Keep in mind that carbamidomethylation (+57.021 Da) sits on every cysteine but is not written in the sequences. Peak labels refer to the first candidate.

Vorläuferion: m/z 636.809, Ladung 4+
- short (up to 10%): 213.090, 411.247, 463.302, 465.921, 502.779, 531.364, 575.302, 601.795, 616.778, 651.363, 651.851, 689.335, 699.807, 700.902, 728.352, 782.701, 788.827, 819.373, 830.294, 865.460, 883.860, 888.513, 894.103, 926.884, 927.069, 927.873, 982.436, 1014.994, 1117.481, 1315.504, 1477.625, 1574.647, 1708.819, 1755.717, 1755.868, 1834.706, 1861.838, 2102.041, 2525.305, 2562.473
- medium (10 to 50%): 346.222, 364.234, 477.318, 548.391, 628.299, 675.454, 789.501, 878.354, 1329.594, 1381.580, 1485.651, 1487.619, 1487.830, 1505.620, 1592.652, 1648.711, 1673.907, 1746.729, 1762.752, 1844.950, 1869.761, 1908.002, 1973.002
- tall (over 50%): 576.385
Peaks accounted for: 346.222 b3-H2O; 364.234 b3; 411.247 y3; 477.318 b4; 548.391 a5; 576.385 b5; 616.778 y9++; 675.454 b6; 689.335 y5; 789.501 b7; 878.354 y13++; 1487.619 y11-H2O; 1505.620 y11; 1574.647 y12-H2O; 1592.652 y12; 1708.819 b14-H2O; 1755.717 y13; 1869.761 y14
Leading candidate: HLILVVNYSCP[Oxidation]NHYEDYVHR [55%]; else none of these [45%]

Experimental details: Derived from Mus musculus. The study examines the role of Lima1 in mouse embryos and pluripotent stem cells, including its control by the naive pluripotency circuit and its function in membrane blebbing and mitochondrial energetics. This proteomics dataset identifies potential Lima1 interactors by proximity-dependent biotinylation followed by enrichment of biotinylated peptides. Recorded for this sample: treatment: proximity-dependent biotinylation of Lima1 interactors; extract: anti-biotin antibody enrichment of biotinylated peptides. enzyme=trypsin. Measured on timsTOF Pro. Peaks come from MaxQuant's processed lists, in which most multiply charged fragments are given as 1+.